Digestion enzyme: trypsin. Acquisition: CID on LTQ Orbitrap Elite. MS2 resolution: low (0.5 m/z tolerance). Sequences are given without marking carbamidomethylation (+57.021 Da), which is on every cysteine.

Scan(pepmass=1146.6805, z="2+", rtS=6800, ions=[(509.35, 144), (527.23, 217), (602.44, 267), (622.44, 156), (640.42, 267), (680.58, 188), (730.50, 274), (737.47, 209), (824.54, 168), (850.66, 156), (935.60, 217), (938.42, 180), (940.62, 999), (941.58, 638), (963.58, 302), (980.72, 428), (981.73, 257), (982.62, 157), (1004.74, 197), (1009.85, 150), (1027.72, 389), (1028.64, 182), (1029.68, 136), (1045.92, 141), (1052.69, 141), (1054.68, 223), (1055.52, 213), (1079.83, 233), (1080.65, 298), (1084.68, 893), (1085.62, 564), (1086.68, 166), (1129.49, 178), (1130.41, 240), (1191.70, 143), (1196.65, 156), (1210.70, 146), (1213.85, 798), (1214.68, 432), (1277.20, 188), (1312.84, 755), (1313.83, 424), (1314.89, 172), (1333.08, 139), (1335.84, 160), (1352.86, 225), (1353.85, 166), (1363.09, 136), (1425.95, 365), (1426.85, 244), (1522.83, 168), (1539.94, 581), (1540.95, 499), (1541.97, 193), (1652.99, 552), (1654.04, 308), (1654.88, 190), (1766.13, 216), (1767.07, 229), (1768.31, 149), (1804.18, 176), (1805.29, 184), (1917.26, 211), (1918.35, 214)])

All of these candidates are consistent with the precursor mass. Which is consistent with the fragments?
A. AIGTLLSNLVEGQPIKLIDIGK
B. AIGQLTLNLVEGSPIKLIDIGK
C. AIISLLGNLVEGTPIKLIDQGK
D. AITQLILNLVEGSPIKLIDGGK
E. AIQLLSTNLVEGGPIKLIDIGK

D, AITQLILNLVEGSPIKLIDGGK. Matches (b and y ions) = 3 for A, 1 for B, 2 for C, 19 for D and 1 for E.

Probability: 99%
Interpreted peaks:
602.44 y6+
730.50 y7+ +K
940.62 y9+ +PI
1027.72 y10+ +S
1084.68 y11+ +G
1213.85 y12+ +E
1312.84 y13+ +V
1425.95 y14+ +L
1539.94 y15+ +N
1652.99 y16+ +L
1766.13 y17+ +I
1054.68 y20++ +TQL
640.42 b6+
980.72 b9+ +LNL
1079.83 b10+ +V
1352.86 b13+ +EGS
1804.18 b17+
1917.26 b18+ +I
509.35 b5-H2O+
622.44 b6-H2O+
850.66 b8-NH3+
963.58 b9-NH3+
1191.70 b11-NH3+
1335.84 b13-NH3+
941.58 y9+ M+1
981.73 b9+ M+1
1028.64 y10+ M+1
1085.62 y11+ M+1
1214.68 y12+ M+1
1313.83 y13+ M+1
1353.85 b13+ M+1
1426.85 y14+ M+1
1540.95 y15+ M+1
1654.04 y16+ M+1
1767.07 y17+ M+1
1805.29 b17+ M+1
1918.35 b18+ M+1